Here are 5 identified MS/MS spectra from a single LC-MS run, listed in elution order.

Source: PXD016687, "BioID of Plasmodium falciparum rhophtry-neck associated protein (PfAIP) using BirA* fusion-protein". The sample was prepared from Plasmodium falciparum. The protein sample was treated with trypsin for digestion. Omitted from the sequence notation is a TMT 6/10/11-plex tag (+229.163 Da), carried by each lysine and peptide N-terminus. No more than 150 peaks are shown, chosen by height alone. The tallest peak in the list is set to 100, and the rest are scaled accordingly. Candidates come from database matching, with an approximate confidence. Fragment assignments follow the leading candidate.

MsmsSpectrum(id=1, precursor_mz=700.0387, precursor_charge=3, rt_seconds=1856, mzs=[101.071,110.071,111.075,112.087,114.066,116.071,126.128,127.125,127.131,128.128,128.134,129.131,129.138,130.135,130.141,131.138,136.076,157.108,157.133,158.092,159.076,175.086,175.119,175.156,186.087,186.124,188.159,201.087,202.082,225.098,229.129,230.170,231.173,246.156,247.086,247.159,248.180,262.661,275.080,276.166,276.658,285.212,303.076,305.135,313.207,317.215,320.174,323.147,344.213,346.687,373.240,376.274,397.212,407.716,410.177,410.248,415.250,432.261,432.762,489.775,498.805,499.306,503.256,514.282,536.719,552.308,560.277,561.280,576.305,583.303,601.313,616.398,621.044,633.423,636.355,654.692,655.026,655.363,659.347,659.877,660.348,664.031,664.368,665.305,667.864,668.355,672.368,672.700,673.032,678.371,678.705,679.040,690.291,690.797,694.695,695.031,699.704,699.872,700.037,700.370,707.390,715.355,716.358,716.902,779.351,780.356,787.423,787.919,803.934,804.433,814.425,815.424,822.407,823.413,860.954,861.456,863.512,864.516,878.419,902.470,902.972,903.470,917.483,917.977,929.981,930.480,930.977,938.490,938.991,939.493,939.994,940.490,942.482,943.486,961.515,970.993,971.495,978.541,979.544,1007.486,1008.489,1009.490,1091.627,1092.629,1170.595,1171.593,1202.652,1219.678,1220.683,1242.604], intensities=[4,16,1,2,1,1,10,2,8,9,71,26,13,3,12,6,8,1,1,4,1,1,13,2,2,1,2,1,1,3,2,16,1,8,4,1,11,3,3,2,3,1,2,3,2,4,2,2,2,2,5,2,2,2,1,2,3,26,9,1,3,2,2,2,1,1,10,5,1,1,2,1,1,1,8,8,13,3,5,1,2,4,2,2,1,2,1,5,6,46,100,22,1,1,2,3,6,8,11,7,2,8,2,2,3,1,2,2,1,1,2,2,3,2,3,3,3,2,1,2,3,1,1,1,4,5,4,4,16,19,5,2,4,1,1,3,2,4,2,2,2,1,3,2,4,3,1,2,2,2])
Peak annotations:
175.119: y1
276.166: y2
633.423: y3
317.215: y3(2+)
863.512: y5
432.261: y5(2+)
978.541: y6
489.775: y6(2+)
1091.627: y7
1219.678: y8
659.877: y9(2+)
716.902: y10(2+)
803.934: y12(2+)
860.954: y13(2+)
665.305: b4
779.351: b5
878.419: b6
157.108: y1-H2O
158.092: y1-NH3
616.398: y3-NH3
961.515: y6-NH3
1202.652: y8-NH3
514.282: b3-CH4SO
601.313: b4-CH4SO
715.355: b5-CH4SO
814.425: b6-CH4SO
942.482: b7-CH4SO
1170.595: b9-CH4SO
902.470: b12-H2O(2+)
678.371: parent-CH4SO(3+)
699.704: parent(3+)
101.071: imm. Q
112.087: imm. R-NH3
230.170: intact tag
126.128: reporter ion
127.125: reporter ion
127.131: reporter ion
128.128: reporter ion
128.134: reporter ion
129.131: reporter ion
129.138: reporter ion
130.135: reporter ion
130.141: reporter ion
131.138: reporter ion
231.173: intact tag iso1
432.762: y5(2+) iso1
678.705: parent-CH4SO(3+) iso1
679.040: parent-CH4SO(3+) iso2
700.037: parent(3+) iso1
700.370: parent(3+) iso2
716.358: b5-CH4SO iso1
780.356: b5 iso1
804.433: y12(2+) iso1
815.424: b6-CH4SO iso1
861.456: y13(2+) iso1
864.516: y5 iso1
902.972: b12-H2O(2+) iso1
903.470: b12-H2O(2+) iso2
943.486: b7-CH4SO iso1
979.544: y6 iso1
1092.629: y7 iso1
1171.593: b9-CH4SO iso1
1220.683: y8 iso1
Best hit: M[Oxidation]NSSNVQIDTEKTR at M+1
Match confidence: 99%

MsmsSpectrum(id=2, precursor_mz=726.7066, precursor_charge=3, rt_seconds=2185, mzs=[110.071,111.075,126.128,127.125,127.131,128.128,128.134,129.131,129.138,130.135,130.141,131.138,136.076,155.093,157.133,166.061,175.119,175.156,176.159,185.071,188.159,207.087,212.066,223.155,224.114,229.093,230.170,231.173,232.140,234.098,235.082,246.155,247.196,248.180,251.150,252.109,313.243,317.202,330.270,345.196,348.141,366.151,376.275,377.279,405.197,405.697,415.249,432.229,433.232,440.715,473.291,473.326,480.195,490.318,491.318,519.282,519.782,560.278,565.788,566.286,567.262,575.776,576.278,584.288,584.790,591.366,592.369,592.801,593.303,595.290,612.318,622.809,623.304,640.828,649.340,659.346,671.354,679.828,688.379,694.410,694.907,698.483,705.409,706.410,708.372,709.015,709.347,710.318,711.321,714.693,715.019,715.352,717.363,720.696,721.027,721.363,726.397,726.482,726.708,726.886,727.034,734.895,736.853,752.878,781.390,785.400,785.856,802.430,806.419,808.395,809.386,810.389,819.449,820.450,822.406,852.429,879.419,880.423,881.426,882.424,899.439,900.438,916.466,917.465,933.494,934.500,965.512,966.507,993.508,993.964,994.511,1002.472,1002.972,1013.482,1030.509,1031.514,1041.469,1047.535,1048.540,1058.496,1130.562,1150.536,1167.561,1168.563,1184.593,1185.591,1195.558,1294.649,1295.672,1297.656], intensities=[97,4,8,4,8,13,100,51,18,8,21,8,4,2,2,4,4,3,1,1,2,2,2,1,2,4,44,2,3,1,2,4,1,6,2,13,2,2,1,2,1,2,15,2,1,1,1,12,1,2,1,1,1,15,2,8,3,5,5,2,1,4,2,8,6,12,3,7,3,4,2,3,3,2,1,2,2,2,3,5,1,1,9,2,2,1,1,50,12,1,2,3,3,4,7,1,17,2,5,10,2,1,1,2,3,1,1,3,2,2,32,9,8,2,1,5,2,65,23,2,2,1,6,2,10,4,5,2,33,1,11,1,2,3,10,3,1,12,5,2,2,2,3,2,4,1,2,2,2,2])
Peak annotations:
376.275: y1
490.318: y2
591.366: y3
705.409: y4
819.449: y5
933.494: y6
1047.535: y7
1184.593: y8
592.801: y8(2+)
649.340: y9(2+)
317.202: b1
432.229: b2
595.290: b3
710.318: b4
809.386: b5
880.423: b6
993.508: b7
1130.562: b8
565.788: b8(2+)
622.809: b9(2+)
679.828: b10(2+)
736.853: b11(2+)
473.291: y2-NH3
688.379: y4-NH3
802.430: y5-NH3
916.466: y6-NH3
1030.509: y7-NH3
1167.561: y8-NH3
584.288: y8-NH3(2+)
640.828: y9-NH3(2+)
781.390: a5
852.429: a6
965.512: a7
720.696: parent-NH3(3+)
223.155: int. IH-CO
224.114: int. HN-CO
229.093: int. NN
251.150: int. IH
252.109: int. HN
366.151: int. HNN
480.195: int. HNNN
110.071: imm. H
136.076: imm. Y
230.170: intact tag
126.128: reporter ion
127.125: reporter ion
127.131: reporter ion
128.128: reporter ion
128.134: reporter ion
129.131: reporter ion
129.138: reporter ion
130.135: reporter ion
130.141: reporter ion
131.138: reporter ion
111.075: imm. H iso1
231.173: intact tag iso1
377.279: y1 iso1
433.232: b2 iso1
491.318: y2 iso1
566.286: b8(2+) iso1
584.790: y8-NH3(2+) iso1
592.369: y3 iso1
593.303: y8(2+) iso1
623.304: b9(2+) iso1
706.410: y4 iso1
711.321: b4 iso1
721.027: parent-NH3(3+) iso1
721.363: parent-NH3(3+) iso2
810.389: b5 iso1
820.450: y5 iso1
881.426: b6 iso1
882.424: b6 iso2
917.465: y6-NH3 iso1
934.500: y6 iso1
994.511: b7 iso1
1031.514: y7-NH3 iso1
1048.540: y7 iso1
1168.563: y8-NH3 iso1
1185.591: y8 iso1
Best hit: SDYDVAIHNNNNTNK at M+1
Match confidence: 99%

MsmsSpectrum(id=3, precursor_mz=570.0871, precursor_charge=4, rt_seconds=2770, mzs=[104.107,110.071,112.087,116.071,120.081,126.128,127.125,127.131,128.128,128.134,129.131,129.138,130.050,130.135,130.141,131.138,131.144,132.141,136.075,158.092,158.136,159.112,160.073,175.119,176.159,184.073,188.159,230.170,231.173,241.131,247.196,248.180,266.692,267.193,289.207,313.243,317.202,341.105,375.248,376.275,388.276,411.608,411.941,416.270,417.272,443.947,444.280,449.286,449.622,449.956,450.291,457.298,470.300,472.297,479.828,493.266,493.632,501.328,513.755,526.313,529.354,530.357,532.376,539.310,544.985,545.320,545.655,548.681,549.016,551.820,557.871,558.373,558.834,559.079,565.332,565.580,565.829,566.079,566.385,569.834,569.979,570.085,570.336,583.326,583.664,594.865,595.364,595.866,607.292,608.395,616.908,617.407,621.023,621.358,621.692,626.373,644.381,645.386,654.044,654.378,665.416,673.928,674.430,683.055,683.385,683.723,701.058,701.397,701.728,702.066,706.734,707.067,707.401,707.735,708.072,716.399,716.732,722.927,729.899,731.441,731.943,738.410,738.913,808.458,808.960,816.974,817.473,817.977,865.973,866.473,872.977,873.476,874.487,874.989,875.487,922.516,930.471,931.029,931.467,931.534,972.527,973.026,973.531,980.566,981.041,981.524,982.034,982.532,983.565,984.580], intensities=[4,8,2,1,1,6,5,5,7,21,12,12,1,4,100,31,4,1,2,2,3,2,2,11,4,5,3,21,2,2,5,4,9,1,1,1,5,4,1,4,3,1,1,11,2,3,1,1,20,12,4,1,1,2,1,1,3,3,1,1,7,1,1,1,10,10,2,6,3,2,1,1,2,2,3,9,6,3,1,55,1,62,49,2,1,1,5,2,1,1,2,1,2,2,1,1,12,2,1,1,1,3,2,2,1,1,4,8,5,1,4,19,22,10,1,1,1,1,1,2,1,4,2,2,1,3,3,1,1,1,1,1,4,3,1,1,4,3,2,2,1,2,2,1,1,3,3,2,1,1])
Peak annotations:
175.119: y1
532.376: y2
266.692: y2(2+)
566.385: y5(2+)
616.908: y6(2+)
411.608: y6(3+)
673.928: y7(2+)
449.622: y7(3+)
731.441: y8(2+)
816.974: y10(2+)
544.985: y10(3+)
874.487: y11(2+)
583.326: y11(3+)
931.029: y12(2+)
621.023: y12(3+)
980.566: y13(2+)
654.044: y13(3+)
317.202: b1
416.270: b2
529.354: b3
644.381: b4
701.397: b5
930.471: b7
808.458: b11(2+)
872.977: b12(2+)
158.092: y1-NH3
501.328: y4-NH3(2+)
557.871: y5-NH3(2+)
608.395: y6-NH3(2+)
665.416: y7-NH3(2+)
722.927: y8-NH3(2+)
865.973: y11-NH3(2+)
922.516: y12-NH3(2+)
626.373: b4-H2O
289.207: a1
388.276: a2
565.332: parent-H2O(4+)
565.580: parent-NH3(4+)
569.834: parent(4+)
112.087: imm. R-NH3
230.170: intact tag
126.128: reporter ion
127.125: reporter ion
127.131: reporter ion
128.128: reporter ion
128.134: reporter ion
129.131: reporter ion
129.138: reporter ion
130.135: reporter ion
130.141: reporter ion
131.138: reporter ion
131.144: reporter ion
132.141: reporter ion iso1
231.173: intact tag iso1
267.193: y2(2+) iso1
411.941: y6(3+) iso1
417.272: b2 iso1
449.956: y7(3+) iso1
450.291: y7(3+) iso2
530.357: b3 iso1
545.320: y10(3+) iso1
545.655: y10(3+) iso2
558.373: y5-NH3(2+) iso1
565.829: parent-NH3(4+) iso1
566.079: parent-NH3(4+) iso2
570.085: parent(4+) iso1
570.336: parent(4+) iso2
583.664: y11(3+) iso1
617.407: y6(2+) iso1
621.358: y12(3+) iso1
621.692: y12(3+) iso2
645.386: b4 iso1
654.378: y13(3+) iso1
674.430: y7(2+) iso1
731.943: y8(2+) iso1
808.960: b11(2+) iso1
817.473: y10(2+) iso1
817.977: y10(2+) iso2
866.473: y11-NH3(2+) iso1
873.476: b12(2+) iso1
874.989: y11(2+) iso1
875.487: y11(2+) iso2
931.467: b7 iso1
931.534: y12(2+) iso1
Best hit: SVLN[Deamidated]GNDNTIKEKR at M+1
Match confidence: 90%

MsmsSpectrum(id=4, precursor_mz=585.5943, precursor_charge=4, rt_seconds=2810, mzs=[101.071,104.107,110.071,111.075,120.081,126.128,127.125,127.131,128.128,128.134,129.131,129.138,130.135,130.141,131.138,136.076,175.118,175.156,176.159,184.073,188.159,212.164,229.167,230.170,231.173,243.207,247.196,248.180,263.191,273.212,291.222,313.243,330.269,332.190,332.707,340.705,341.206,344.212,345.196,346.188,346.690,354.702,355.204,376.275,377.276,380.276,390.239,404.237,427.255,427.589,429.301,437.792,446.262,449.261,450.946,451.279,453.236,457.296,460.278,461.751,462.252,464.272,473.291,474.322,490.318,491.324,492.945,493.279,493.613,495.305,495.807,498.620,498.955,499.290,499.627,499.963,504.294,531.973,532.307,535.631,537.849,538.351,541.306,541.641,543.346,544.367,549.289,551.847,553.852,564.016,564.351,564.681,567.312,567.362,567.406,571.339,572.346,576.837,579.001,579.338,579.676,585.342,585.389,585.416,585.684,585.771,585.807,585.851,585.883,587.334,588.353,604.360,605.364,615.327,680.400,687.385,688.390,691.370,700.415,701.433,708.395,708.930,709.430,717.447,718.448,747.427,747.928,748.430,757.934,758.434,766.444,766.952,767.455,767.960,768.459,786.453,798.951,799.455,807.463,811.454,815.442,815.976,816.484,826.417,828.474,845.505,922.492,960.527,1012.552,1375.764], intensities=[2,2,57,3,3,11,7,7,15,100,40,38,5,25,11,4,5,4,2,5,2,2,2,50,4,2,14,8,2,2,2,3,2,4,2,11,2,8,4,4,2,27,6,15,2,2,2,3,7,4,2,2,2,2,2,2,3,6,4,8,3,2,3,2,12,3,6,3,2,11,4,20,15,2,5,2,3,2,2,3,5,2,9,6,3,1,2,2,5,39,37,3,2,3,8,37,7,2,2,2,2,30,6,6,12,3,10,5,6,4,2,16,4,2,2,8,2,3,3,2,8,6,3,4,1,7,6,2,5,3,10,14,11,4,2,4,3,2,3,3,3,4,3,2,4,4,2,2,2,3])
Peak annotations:
376.275: y1
490.318: y2
604.360: y3
717.447: y4
845.505: y5
960.527: y6
708.930: y8(2+)
766.444: y9(2+)
815.976: y10(2+)
344.212: b1
457.296: b2
571.339: b3
708.395: b4
354.702: b4(2+)
807.463: b5
404.237: b5(2+)
922.492: b6
461.751: b6(2+)
427.255: b7(3+)
460.278: b8(3+)
747.427: b9(2+)
498.620: b9(3+)
811.454: b10(2+)
541.306: b10(3+)
579.001: b11(3+)
473.291: y2-NH3
587.334: y3-NH3
700.415: y4-NH3
828.474: y5-NH3
757.934: y9-NH3(2+)
691.370: b4-NH3
346.188: b4-NH3(2+)
453.236: b6-NH3(2+)
429.301: a2
543.346: a3
680.400: a4
585.342: parent(4+)
687.385: int. DKVD
101.071: imm. Q
110.071: imm. H
230.170: intact tag
126.128: reporter ion
127.125: reporter ion
127.131: reporter ion
128.128: reporter ion
128.134: reporter ion
129.131: reporter ion
129.138: reporter ion
130.135: reporter ion
130.141: reporter ion
131.138: reporter ion
111.075: imm. H iso1
231.173: intact tag iso1
346.690: b4-NH3(2+) iso1
355.204: b4(2+) iso1
377.276: y1 iso1
427.589: b7(3+) iso1
462.252: b6(2+) iso1
491.324: y2 iso1
498.955: b9(3+) iso1
499.290: b9(3+) iso2
541.641: b10(3+) iso1
572.346: b3 iso1
579.338: b11(3+) iso1
579.676: b11(3+) iso2
605.364: y3 iso1
688.390: int. DKVD iso1
709.430: y8(2+) iso1
718.448: y4 iso1
747.928: b9(2+) iso1
748.430: b9(2+) iso2
758.434: y9-NH3(2+) iso1
766.952: y9(2+) iso1
767.455: y9(2+) iso2
767.960: y9(2+) iso3
816.484: y10(2+) iso1
Best hit: NINHVDKVDQLNNK at M+1
Match confidence: 99%

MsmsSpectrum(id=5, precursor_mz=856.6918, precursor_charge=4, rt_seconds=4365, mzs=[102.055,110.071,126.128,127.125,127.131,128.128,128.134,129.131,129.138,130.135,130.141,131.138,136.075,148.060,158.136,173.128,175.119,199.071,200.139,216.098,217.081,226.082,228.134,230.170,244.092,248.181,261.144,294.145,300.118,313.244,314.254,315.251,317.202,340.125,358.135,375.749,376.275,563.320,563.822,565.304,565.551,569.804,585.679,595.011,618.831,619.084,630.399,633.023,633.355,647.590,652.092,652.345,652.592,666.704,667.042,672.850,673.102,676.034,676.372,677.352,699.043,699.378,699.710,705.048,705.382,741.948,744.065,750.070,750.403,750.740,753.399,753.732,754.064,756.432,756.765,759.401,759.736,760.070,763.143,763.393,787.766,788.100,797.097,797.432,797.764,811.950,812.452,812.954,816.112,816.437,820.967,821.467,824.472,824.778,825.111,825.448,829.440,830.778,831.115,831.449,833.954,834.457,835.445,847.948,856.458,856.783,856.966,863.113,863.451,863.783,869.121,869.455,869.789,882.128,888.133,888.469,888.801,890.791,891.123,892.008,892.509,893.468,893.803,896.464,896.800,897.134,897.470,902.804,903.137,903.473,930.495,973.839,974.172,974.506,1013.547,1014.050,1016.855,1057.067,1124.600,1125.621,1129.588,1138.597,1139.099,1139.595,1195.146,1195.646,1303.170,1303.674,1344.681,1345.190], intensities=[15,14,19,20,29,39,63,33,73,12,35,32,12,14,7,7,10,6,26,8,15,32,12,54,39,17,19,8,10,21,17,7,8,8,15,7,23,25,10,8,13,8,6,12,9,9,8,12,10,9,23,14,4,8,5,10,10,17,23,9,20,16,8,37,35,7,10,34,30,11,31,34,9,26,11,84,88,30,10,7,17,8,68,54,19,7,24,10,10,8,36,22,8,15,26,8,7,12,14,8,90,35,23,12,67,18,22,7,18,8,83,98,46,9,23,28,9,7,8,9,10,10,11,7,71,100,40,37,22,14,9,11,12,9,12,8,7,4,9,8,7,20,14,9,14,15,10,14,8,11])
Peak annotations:
148.060: y1
261.144: y2
375.749: b2(2+)
1125.621: b5
563.320: b5(2+)
741.948: b6(2+)
892.008: b8(2+)
595.011: b8(3+)
633.023: b9(3+)
1013.547: b10(2+)
676.034: b10(3+)
1057.067: b11(2+)
705.048: b11(3+)
1138.597: b12(2+)
759.401: b12(3+)
1195.146: b13(2+)
797.097: b13(3+)
830.778: b14(3+)
1303.170: b15(2+)
869.121: b15(3+)
902.804: b16(3+)
973.839: b18(3+)
1016.855: b19(3+)
1129.588: b12-H2O(2+)
340.125: int. NEN-H2O
358.135: int. NEN
896.464: int. PYDKY
102.055: imm. E
110.071: imm. H
136.075: imm. Y
230.170: intact tag
126.128: reporter ion
127.125: reporter ion
127.131: reporter ion
128.128: reporter ion
128.134: reporter ion
129.131: reporter ion
129.138: reporter ion
130.135: reporter ion
130.141: reporter ion
131.138: reporter ion
563.822: b5(2+) iso1
633.355: b9(3+) iso1
676.372: b10(3+) iso1
705.382: b11(3+) iso1
759.736: b12(3+) iso1
760.070: b12(3+) iso2
797.432: b13(3+) iso1
797.764: b13(3+) iso2
831.115: b14(3+) iso1
831.449: b14(3+) iso2
869.455: b15(3+) iso1
869.789: b15(3+) iso2
892.509: b8(2+) iso1
897.470: int. PYDKY iso1
903.137: b16(3+) iso1
903.473: b16(3+) iso2
974.172: b18(3+) iso1
974.506: b18(3+) iso2
1014.050: b10(2+) iso1
1139.099: b12(2+) iso1
1139.595: b12(2+) iso2
1195.646: b13(2+) iso1
1303.674: b15(2+) iso1
Best hit: YKPYDKYHNESYITDTVNENIE at M+1
Match confidence: 90%
Alternatives: YKPYDKYHNESYITDTVN[Deamidated]ENIE, probability 5%